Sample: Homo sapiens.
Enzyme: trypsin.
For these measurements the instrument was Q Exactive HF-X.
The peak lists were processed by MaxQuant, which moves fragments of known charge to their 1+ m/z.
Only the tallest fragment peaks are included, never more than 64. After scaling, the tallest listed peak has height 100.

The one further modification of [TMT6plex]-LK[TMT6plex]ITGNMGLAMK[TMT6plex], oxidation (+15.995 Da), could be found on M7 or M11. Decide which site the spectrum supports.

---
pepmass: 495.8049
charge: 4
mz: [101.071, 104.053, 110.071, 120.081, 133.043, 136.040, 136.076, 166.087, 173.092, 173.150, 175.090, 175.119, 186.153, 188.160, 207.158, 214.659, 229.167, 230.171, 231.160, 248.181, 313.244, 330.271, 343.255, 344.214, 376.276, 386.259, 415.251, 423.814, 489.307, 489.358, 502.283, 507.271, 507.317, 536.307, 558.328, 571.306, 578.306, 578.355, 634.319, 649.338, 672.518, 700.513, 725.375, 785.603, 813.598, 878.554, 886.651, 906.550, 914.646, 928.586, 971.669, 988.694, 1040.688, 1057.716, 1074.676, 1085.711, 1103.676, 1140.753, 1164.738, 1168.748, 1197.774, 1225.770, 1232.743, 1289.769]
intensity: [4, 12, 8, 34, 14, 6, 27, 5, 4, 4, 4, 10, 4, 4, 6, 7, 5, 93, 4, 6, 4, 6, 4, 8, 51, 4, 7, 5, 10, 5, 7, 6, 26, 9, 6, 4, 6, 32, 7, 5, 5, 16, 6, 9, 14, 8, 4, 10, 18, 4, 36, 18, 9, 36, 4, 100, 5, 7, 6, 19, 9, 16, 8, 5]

It sits on M7: [TMT6plex]-LK[TMT6plex]ITGNM[Oxidation]GLAMK[TMT6plex]. Agreement with y2 at 507.317, y3 at 578.355 and b7 at 1232.743 is found for M7 but not for M11.

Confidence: 99%
Peaks accounted for:
376.28  y1
507.32  y2
578.36  y3
343.26  b1
700.51  b2
813.60  b3
914.65  b4
971.67  b5
1085.71  b6
1232.74  b7
1289.77  b8
489.31  y2-H2O
1168.75  b7-CH4SO
1225.77  b8-CH4SO
672.52  a2
785.60  a3
886.65  a4
1057.72  a6
104.05  imm. M
230.17  whole tag